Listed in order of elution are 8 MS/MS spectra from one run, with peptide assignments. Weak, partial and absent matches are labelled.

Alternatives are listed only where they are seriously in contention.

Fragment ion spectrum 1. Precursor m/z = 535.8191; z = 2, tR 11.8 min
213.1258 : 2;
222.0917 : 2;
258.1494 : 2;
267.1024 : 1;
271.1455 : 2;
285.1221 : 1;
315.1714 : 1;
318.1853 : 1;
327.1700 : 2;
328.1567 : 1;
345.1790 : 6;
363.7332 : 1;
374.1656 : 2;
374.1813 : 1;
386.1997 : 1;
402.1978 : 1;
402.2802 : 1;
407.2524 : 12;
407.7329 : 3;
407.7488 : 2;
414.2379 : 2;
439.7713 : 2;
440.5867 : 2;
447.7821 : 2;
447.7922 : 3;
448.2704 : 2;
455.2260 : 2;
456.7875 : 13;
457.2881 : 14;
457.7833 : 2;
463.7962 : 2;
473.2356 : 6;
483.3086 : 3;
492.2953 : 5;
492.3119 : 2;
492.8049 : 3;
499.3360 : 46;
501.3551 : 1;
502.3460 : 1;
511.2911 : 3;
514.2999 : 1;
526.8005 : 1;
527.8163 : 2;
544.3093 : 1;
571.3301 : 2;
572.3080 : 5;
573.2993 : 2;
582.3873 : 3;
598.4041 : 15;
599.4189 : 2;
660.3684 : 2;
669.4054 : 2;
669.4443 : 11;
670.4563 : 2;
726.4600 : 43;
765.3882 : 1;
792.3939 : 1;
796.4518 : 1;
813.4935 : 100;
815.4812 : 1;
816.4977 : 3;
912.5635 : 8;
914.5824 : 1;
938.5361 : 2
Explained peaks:
402.2802,y3 +RVK
499.3360,y4 +P
726.4600,y7 +LGG
363.7332,y7(2+)
813.4935,y8 +S
407.2524,y8(2+)
258.1494,b3 +VTG
345.1790,b4 +S
572.3080,b7 +LGG
796.4518,y8-NH3
327.1700,b4-H2O
544.3093,a7
Potential peptides:
1. VTGSLGGPRVK	45%
2. VTGSGLGPRVK	5%
3. something unlisted	50%

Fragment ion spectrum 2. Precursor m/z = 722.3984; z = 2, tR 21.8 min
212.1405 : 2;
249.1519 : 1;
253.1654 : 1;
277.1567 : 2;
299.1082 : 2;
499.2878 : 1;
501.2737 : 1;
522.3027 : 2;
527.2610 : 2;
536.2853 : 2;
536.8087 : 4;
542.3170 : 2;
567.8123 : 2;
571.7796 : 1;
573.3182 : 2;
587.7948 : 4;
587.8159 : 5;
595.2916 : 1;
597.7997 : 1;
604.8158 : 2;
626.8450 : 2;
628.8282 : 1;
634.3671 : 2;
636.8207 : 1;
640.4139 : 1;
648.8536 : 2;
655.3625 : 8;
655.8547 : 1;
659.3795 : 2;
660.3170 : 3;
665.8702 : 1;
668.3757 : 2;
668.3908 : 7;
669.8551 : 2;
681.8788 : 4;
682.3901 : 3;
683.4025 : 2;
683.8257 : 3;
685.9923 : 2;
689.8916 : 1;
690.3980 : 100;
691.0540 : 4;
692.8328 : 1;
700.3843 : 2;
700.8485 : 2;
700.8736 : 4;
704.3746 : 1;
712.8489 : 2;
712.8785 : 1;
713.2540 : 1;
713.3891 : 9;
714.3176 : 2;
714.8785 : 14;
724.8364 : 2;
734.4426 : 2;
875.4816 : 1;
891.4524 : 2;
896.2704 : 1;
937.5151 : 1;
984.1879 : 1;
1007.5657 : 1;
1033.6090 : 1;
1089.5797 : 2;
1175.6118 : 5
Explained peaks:
501.2737,y4
587.8159,y9(2+)
683.4025,b5
536.2853,b8(2+) +M(+15.99)LQ
253.1654,b2-NH3
690.3980,prec-CH4SO(2+)
713.3891,prec-H2O(2+)
Potential peptides:
1. IRHYLM(+15.99)LQTPR	90%
Molecular formula: C64H106N20O16S; Error: +0.4 ppm; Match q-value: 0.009; Species: Bos taurus; Order taken from the database: I1-R2, H3-L5, M6-L7, T9-R11

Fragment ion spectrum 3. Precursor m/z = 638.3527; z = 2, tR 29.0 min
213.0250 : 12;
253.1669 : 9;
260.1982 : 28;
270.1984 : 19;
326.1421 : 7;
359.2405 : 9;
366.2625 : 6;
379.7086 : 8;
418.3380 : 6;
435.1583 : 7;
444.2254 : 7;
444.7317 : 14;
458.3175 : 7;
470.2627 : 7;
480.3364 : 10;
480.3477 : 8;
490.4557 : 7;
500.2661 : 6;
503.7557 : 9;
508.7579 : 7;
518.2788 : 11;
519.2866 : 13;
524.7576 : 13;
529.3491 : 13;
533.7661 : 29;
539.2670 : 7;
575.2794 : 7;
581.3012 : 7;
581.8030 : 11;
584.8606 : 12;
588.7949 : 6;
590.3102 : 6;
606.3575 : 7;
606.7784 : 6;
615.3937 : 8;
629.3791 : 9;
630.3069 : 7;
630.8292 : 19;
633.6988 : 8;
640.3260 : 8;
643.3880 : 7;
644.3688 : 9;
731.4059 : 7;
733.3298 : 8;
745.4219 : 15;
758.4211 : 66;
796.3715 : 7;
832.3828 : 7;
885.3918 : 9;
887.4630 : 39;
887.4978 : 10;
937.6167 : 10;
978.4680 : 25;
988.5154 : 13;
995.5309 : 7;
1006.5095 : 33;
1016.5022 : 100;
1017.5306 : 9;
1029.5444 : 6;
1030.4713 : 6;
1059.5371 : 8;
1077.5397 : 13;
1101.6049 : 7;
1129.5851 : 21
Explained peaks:
260.1982,y2 +LK
518.2788,y4 +EE
796.3715,y6 +YD
1006.5095,y8 +PI
503.7557,y8(2+)
581.8030,y9(2+) +R
480.3364,b4
643.3880,b5 +Y
758.4211,b6 +D
379.7086,b6(2+)
887.4630,b7 +E
1016.5022,b8 +E
508.7579,b8(2+)
1129.5851,b9 +L
500.2661,y4-H2O
988.5154,y8-H2O
253.1669,b2-NH3
615.3937,a5
Potential peptides:
1. LRPIYDEELK	99%
Molecular formula: C58H94N14O18; Error: +3.0 ppm; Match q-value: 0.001; Order taken from the database: P3-I4

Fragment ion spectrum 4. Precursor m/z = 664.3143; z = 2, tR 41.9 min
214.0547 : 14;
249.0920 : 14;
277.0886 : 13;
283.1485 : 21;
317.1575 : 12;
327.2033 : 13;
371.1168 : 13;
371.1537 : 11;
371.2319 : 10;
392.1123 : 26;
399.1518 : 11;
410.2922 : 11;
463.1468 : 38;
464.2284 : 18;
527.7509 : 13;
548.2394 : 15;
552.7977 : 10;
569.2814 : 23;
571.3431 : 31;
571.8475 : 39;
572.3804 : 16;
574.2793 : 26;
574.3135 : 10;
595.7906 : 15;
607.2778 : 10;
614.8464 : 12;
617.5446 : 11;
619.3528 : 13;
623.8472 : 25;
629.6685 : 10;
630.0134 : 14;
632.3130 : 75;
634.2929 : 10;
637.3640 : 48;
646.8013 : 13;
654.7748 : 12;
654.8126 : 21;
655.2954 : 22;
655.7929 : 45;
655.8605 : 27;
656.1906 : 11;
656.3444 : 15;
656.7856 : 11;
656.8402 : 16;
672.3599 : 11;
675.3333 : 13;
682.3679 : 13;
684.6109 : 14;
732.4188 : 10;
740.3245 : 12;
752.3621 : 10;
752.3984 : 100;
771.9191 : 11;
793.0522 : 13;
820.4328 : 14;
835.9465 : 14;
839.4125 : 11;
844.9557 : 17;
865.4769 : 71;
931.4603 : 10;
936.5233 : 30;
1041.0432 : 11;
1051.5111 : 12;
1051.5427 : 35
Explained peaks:
637.3640,y5
752.3984,y6 +D
865.4769,y7 +L
936.5233,y8 +A
1051.5427,y9 +D
277.0886,b2 +M(+15.99)E
392.1123,b3 +D
463.1468,b4 +A
619.3528,y5-H2O
399.1518,b4-CH4SO
249.0920,a2
632.3130,prec-CH4SO(2+)
655.2954,prec-H2O(2+)
655.7929,prec-NH3(2+)
Potential peptides:
1. M(+15.99)EDALDSYVIR	99%
Molecular formula: C56H90N14O21S; Error: +1.1 ppm; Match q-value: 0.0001; Species: Bos taurus; Order taken from the database: M1-E2, S7-R11

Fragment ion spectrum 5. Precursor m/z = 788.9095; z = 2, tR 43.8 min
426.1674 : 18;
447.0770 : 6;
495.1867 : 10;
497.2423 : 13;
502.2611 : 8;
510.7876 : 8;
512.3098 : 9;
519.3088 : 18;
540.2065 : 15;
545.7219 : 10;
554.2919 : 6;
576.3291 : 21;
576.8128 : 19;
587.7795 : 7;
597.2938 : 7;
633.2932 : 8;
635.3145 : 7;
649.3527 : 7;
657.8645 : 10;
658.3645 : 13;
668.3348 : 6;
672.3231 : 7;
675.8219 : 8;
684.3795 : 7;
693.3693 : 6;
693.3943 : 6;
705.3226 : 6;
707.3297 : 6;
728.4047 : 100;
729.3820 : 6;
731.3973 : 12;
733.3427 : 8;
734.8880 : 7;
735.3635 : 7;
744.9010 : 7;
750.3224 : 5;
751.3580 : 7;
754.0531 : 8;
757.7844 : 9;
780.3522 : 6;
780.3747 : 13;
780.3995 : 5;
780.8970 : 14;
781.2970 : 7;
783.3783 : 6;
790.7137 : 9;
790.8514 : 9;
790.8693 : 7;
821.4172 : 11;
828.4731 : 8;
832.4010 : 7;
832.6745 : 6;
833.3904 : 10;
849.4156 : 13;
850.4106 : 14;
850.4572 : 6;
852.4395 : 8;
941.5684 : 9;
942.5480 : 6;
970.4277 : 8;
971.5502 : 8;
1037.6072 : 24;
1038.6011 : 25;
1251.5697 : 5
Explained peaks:
728.4047,y6
1037.6072,y9 +PLV
519.3088,y9(2+)
576.3291,y10(2+) +N
657.8645,y11(2+) +Y
731.3973,y12(2+) +F
426.1674,b3 +DFY
540.2065,b4 +N
849.4156,b7 +PLV
649.3527,y11-NH3(2+)
821.4172,a7
780.3995,prec-NH3(2+)
554.2919,int PEAQK
658.3645,y11(2+) M+1
Potential peptides:
1. DFYNPLVPEAQKR	90%
Molecular formula: C72H109N19O21; Error: -0.1 ppm; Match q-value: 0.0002; Species: Bos taurus; Order taken from the database: P5-V7, P8-R13

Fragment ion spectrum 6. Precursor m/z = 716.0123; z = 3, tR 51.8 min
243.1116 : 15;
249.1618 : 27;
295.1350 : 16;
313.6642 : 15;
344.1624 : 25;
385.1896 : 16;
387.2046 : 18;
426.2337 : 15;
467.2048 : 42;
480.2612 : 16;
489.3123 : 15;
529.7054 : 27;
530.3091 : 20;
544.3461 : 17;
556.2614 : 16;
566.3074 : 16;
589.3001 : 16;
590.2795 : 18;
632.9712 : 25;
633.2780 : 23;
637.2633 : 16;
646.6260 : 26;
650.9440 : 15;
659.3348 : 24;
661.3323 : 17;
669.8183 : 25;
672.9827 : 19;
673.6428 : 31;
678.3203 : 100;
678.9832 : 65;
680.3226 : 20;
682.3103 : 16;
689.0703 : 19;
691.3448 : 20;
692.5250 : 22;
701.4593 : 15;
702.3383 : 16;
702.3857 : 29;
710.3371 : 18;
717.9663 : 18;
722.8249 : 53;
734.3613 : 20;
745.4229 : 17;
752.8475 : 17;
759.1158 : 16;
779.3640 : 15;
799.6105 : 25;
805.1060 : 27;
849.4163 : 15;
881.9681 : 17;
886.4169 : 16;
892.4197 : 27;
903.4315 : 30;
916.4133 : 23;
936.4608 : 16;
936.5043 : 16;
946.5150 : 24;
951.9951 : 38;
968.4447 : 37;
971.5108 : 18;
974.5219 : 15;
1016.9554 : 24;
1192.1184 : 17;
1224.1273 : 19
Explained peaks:
661.3323,y5
722.8249,y12(2+)
779.3640,y13(2+) +L
968.4447,y16(2+) +SQY
1016.9554,y17(2+) +P
678.3203,y17(3+)
426.2337,b4
589.3001,b5 +Y
702.3857,b6 +L
916.4133,y15-NH3(2+)
710.3371,prec-NH3(3+)
Potential peptides:
1. LPSQYLYGFGETEHTTFR	90%
Molecular formula: C99H140N24O30; Error: -0.8 ppm; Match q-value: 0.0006; Species: Bos taurus; Order taken from the database: S3-Q4, Y7-E13, H14-R18

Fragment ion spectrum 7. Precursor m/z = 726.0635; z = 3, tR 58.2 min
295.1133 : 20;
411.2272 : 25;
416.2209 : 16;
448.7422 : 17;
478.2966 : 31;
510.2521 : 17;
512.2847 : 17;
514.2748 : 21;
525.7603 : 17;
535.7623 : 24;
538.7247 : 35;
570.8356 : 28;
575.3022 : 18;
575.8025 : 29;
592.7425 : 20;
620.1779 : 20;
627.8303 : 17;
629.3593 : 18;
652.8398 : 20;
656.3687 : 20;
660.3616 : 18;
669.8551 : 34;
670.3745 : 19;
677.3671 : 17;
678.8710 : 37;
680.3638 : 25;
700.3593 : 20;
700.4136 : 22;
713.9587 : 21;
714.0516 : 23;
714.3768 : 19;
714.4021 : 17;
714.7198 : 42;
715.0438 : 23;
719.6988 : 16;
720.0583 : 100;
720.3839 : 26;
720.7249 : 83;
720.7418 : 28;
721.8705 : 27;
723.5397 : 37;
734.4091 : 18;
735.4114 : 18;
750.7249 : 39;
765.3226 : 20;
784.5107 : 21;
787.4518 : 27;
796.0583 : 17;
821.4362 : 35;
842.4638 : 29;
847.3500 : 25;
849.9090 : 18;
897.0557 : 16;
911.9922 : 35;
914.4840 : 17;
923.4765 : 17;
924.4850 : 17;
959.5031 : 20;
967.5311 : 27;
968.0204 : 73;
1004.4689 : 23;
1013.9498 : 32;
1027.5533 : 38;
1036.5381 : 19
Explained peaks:
734.4091,y6
821.4362,y7 +S
411.2272,y7(2+)
1036.5381,y9 +NT
575.3022,y10(2+) +I
967.5311,y17(2+)
714.3768,b6
914.4840,b8 +SL
1027.5533,b9 +I
570.8356,b10(2+) +I
510.2521,y9-NH3(2+)
787.4518,y14-NH3(2+)
448.7422,b8-H2O(2+)
669.8551,b12-NH3(2+)
720.0583,prec-H2O(3+)
720.3839,prec-NH3(3+)
Potential peptides:
1. EIIDDKSLIINTSPVEVYK	90%
Molecular formula: C98H162N22O33; Error: +0.6 ppm; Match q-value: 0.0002; Species: Bos taurus; Order taken from the database: E1-I2, I3-K6, S7-L8, N11-T12, P14-K19

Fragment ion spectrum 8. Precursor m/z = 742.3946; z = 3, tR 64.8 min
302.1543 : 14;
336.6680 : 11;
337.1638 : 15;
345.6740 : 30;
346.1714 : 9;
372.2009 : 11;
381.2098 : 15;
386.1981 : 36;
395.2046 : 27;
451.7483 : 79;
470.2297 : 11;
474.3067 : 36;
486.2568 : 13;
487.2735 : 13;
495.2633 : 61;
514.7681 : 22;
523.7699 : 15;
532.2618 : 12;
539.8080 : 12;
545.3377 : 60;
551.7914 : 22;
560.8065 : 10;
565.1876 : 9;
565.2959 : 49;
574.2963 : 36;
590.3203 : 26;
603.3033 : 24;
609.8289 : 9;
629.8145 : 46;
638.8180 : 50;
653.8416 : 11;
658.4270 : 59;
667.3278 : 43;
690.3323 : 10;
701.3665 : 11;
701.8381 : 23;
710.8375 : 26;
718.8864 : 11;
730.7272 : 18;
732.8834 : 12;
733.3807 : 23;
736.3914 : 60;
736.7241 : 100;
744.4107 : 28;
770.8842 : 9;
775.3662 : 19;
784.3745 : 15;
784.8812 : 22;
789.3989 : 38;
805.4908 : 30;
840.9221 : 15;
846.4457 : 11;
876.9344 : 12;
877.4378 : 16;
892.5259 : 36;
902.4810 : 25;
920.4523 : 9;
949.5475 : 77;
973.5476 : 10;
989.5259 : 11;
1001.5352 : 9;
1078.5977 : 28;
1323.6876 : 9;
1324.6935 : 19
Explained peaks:
474.3067,y4
545.3377,y5 +A
658.4270,y6 +L
805.4908,y7 +F
892.5259,y8 +S
949.5475,y9 +G
1078.5977,y10 +E
539.8080,y10(2+)
590.3203,y11(2+) +T
1323.6876,y13 +SG
718.8864,y14(2+) +L
532.2618,b5
603.3033,b6 +A
302.1543,b6(2+)
690.3323,b7 +S
345.6740,b7(2+)
789.3989,b8 +V
395.2046,b8(2+)
902.4810,b9 +L
451.7483,b9(2+)
989.5259,b10 +S
495.2633,b10(2+)
523.7699,b11(2+) +G
574.2963,b12(2+) +T
638.8180,b13(2+) +E
667.3278,b14(2+) +G
710.8375,b15(2+) +S
784.3745,b16(2+) +F
840.9221,b17(2+) +L
609.8289,y12-H2O(2+)
653.8416,y13-NH3(2+)
336.6680,b7-H2O(2+)
386.1981,b8-H2O(2+)
486.2568,b10-H2O(2+)
514.7681,b11-H2O(2+)
565.2959,b12-H2O(2+)
629.8145,b13-H2O(2+)
701.8381,b15-H2O(2+)
775.3662,b16-H2O(2+)
736.3914,prec-H2O(3+)
736.7241,prec-NH3(3+)
784.8812,b16(2+) M+1
Potential peptides:
1. HSGHLASVLSGTEGSFLASLVR	99%
Molecular formula: C97H157N29O31; Error: +0.9 ppm; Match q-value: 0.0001; Order taken from the database: H1-L5, S19-R22

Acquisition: The sample was obtained from Bos taurus. Recorded for this sample: material: feces; setting: rewilded free-ranging herd, forest and coastal foraging; extract: microbial cell protein, in-gel tryptic digest. Peptides were generated by digestion with trypsin. Spectra were acquired on timsTOF Pro.